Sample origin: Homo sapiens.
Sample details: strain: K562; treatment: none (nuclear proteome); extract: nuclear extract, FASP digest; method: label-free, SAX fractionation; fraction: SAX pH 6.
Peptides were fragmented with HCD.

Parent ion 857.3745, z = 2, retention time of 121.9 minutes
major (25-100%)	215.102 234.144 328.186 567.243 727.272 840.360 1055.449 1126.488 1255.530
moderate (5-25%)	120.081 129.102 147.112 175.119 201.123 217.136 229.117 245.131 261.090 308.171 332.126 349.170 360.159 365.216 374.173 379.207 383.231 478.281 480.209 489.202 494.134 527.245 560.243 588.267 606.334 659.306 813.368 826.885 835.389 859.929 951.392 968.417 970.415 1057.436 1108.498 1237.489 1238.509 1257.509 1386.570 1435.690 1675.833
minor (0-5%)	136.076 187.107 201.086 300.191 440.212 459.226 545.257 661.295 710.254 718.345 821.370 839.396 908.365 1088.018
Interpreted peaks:
  328.186 b3
  1055.449 y9
  1126.488 y10
  1255.530 y11
  840.360 y7
  727.272 y6
  215.102 b2
  567.243 y5
  234.144 y2
  349.170 y3
  261.090 internal ME
  489.202 internal DLME
  968.417 y8
  360.159 internal DLM
  1386.570 y12
  245.131 internal LM
  229.117 internal DL
  217.136 internal LM-CO
  332.126 internal MEA
  129.102 y1-H2O
  147.112 y1
  951.392 y8-NH3
  374.173 internal LME
  1238.509 y11-NH3
  480.209 y4
  494.134 internal C[Carbamidomethyl]SMD
  659.306 b6
  201.123 internal DL-CO
  588.267 b5
  459.226 b4
  710.254 y6-NH3
  187.107 a2
  201.086 internal EA
  300.191 a3
Proposed peptide: VDLMEASQLC[Carbamidomethyl]SMDSK (99%)
Modifications: carbamidomethylation on C10 | Formula: C68H116N18O27S3 | Mass error: -4.4 ppm | Share of listed intensity explained: 75% | Protein match: Origin recognition complex subunit 4 (ORC4, O43929) | Organism: Homo sapiens | Neutral mass: 1712.734 Da | Residues whose order the peaks leave open: V1-D2